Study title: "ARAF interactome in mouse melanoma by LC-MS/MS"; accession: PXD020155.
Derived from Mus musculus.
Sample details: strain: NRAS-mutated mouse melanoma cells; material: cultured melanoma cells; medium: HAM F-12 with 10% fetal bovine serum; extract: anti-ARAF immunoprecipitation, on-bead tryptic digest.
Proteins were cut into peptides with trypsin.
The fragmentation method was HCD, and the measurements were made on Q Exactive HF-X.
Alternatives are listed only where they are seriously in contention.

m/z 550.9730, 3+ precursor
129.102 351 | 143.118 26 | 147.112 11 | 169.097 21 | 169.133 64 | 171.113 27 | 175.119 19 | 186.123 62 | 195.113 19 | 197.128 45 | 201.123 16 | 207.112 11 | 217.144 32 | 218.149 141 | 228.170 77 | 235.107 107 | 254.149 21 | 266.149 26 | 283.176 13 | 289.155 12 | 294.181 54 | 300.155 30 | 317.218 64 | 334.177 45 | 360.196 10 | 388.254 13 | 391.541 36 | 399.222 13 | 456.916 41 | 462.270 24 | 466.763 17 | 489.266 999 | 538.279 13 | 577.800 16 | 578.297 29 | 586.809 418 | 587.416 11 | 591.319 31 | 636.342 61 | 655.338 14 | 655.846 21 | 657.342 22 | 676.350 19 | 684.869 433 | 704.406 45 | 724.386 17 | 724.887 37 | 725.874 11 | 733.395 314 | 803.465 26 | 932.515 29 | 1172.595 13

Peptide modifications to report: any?
No, there is none to report.

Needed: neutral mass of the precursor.
1649.897 Da, found by subtracting 1.00728 from the m/z and multiplying the difference by 3.

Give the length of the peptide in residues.
It contains 16 residues.

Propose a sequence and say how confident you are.
GKPPVPNSTVSARGQR, 99%

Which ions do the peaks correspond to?
175.119,y1 +R
360.196,y3 +GQ
538.279,y10²⁺
586.809,y11²⁺ +P
636.342,y12²⁺ +V
684.869,y13²⁺ +P
456.916,y13³⁺
733.395,y14²⁺ +P
489.266,y14³⁺
186.123,b2 +GK
283.176,b3 +P
657.342,y6-NH3
577.800,y11-H2O²⁺
578.297,y11-NH3²⁺
676.350,y13-NH3²⁺
724.386,y14-H2O²⁺
724.887,y14-NH3²⁺
169.097,b2-NH3
266.149,b3-NH3
462.270,b5-NH3
169.133,PV-CO internal
195.113,PP internal
197.128,PV internal
201.123,TV internal
294.181,PPV internal